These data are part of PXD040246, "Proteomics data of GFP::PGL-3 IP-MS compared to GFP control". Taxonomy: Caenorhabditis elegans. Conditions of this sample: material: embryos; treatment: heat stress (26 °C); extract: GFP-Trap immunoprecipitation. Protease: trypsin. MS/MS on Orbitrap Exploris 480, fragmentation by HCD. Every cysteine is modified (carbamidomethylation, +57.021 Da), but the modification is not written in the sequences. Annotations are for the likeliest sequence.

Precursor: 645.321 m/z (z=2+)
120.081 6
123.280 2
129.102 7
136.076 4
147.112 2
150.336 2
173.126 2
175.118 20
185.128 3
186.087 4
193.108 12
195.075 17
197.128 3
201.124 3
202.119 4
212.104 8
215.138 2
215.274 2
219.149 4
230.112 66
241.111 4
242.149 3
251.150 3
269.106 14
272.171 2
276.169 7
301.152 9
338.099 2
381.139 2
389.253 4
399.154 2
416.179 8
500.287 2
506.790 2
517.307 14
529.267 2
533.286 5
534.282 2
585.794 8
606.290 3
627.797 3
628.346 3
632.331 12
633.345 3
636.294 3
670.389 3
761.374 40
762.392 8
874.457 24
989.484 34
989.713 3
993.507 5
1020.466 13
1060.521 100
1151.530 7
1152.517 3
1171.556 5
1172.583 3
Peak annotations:
m/z 175.118: y1
m/z 197.128: int IT-H2O
m/z 202.119: a2
m/z 212.104: b2-H2O
m/z 215.138: int IT
m/z 230.112: b2
m/z 242.149: int QI
m/z 276.169: y2
m/z 301.152: b3
m/z 389.253: y3
m/z 399.154: b4-NH3
m/z 416.179: b4
m/z 517.307: y4
m/z 585.794: y10-H2O 2+
m/z 632.331: y5
m/z 761.374: y6
m/z 874.457: y7
m/z 989.484: y8
m/z 1060.521: y9
m/z 1171.556: y10-NH3
Best candidate: TQADIEDQITR
Reliability: almost certain, 99%
Elemental formula: C52H88N16O22 | Matched intensity: 69% | Backbone bonds with an ion: 9 of 10 | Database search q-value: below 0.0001 | From protein: ubiquitinyl hydrolase 1 (otub-4, O44438) | Species: Caenorhabditis elegans | Observed mass: 1288.627 Da